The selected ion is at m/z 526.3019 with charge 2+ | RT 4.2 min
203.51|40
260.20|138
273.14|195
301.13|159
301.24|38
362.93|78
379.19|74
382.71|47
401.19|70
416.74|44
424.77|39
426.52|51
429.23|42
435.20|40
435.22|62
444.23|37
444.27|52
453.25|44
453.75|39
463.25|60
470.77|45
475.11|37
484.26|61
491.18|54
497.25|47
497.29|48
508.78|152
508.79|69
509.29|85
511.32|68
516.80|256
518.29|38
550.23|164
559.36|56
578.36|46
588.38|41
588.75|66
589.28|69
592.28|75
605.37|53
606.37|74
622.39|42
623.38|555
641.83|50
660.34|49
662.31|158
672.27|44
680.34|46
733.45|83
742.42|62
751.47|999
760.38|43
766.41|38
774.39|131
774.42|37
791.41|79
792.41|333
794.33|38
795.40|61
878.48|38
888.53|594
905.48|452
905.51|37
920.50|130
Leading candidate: YHKYSLIK (0.99)
Modifications: none
Elemental formula: C51H78N12O12
Precursor mass error: +2.9 ppm
Backbone bonds with an ion: 6 of 7
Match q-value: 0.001
From protein: Protein S100-A8 (S100A8, P05109)
Residues: 16-23
Precursor neutral mass: 1050.589 Da
Specificity: one end was not made by the enzyme
Stretches of unproven order: S5-L6
Peak labels:
y2 260.20
y5 623.38
y6 751.47
y7 888.53
b2 301.13
b3 429.23
b4 592.28
b6 792.41
b7 905.48
b7^2 453.25
y5-H2O 605.37
y6-H2O 733.45
b6-H2O 774.39
a2 273.14

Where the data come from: The sample is from Homo sapiens. Enzyme: trypsin. Which instrument and fragmentation? timsTOF Pro and CID.